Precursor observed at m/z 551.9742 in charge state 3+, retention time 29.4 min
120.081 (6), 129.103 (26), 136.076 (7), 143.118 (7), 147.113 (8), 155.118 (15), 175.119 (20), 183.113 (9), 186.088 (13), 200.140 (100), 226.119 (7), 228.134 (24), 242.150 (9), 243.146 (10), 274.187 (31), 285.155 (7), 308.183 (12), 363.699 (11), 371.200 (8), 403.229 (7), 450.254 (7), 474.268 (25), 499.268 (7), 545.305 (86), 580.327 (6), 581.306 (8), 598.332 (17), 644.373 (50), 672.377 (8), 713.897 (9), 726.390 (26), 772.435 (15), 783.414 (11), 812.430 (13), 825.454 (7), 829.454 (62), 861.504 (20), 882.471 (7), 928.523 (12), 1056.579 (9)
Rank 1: (+57.02)-GINKQQVGQVAAEVR - medium
Observed mass: 1652.901 Da
Peak annotations: 175.119 -> y1, 186.088 -> internal GQ, 200.140 -> a2, 228.134 -> b2, 242.150 -> internal VAA, 243.146 -> internal NK, 274.187 -> y2, 285.155 -> internal QVG, 363.699 -> b6++, 403.229 -> y3, 474.268 -> y4, 545.305 -> y5, 580.327 -> b5-H2O, 581.306 -> b5-NH3, 598.332 -> b5, 644.373 -> y6, 713.897 -> y13++, 726.390 -> b6, 772.435 -> y7, 812.430 -> y8-NH3, 825.454 -> b7, 829.454 -> y8, 928.523 -> y9, 1056.579 -> y10

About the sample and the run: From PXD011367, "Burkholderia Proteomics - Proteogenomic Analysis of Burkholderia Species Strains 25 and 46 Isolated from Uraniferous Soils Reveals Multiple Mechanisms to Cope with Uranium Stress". The sample originates from Burkholderia sp. H5.7(2011). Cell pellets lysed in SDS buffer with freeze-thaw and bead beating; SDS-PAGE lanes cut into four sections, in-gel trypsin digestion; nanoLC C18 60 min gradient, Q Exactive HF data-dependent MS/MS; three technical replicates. Conditions of this sample: strain: SRS-46; genome: SAMN08567954; material: cells; treatment: uranyl nitrate; dose: 1000 µM uranium; time: 1 day; medium: 4 M medium with 0.04% yeast extract. Peptides were produced with trypsin as the protease.